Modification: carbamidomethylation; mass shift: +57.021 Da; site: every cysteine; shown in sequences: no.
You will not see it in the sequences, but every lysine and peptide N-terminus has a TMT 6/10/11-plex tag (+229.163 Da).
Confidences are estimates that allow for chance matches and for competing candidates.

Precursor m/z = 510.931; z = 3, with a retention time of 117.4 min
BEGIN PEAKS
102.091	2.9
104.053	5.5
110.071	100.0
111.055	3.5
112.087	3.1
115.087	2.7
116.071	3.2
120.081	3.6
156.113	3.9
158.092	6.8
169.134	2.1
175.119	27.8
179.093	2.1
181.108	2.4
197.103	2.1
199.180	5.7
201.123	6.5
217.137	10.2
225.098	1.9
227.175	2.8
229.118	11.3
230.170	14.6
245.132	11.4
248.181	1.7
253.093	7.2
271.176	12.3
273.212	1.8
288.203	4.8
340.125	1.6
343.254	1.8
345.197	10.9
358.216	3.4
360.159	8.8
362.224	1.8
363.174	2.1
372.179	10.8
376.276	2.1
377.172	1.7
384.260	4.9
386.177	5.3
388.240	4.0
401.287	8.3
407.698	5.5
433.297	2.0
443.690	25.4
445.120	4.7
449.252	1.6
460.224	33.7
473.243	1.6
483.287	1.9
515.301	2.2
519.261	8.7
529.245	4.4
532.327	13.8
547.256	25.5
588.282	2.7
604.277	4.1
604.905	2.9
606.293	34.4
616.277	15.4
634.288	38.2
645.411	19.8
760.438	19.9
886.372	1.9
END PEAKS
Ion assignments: 175.119 y1 +R, 288.203 y2 +L, 401.287 y3 +L, 532.327 y4 +M, 645.411 y5 +L, 760.438 y6 +D, 449.252 y7^2+ +H, 345.197 b1 +D, 460.224 b2 +D, 547.256 b3 +S, 634.288 b4 +S, 386.177 b5^2+ +H, 886.372 b6 +D, 443.690 b6^2+, 158.092 y1-17, 271.176 y2-17, 384.260 y3-17, 515.301 y4-17, 529.245 b3-18, 616.277 b4-18, 377.172 b5-18^2+, 519.261 a3, 606.293 a4, 197.103 internal SH-28, 199.180 internal LL-28, 201.123 internal DL-28, 217.137 internal LM-28, 225.098 internal SH, 227.175 internal LL, 229.118 internal DL, 245.132 internal LM, 253.093 internal HD, 340.125 internal SHD, 358.216 internal LML, 360.159 internal DLM, 473.243 internal DLML, 104.053 M immonium, 110.071 H immonium, 112.087 R-17 immonium, 230.170 tag ion
Putative peptide: DDSSHDLMLLR
Match confidence: secure, 99%
Not ruled out: none
Modified residues: only the fixed ones
Molecular formula: C61[13C]4H108N17[15N]O22S
Theoretical neutral mass: 1529.7711 Da
Explained intensity: 87%
Backbone bonds with an ion: 10 of 10
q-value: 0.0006
Species: Homo sapiens
Precursor neutral mass: 1529.771 Da
Order not shown by the fragments: none

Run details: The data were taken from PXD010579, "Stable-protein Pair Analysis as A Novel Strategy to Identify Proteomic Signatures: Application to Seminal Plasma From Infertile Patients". Organism of origin: Homo sapiens. Recorded for this sample: material: seminal plasma. Cleaved with trypsin. For these measurements the instrument was LTQ Orbitrap Velos and fragmentation was done by HCD.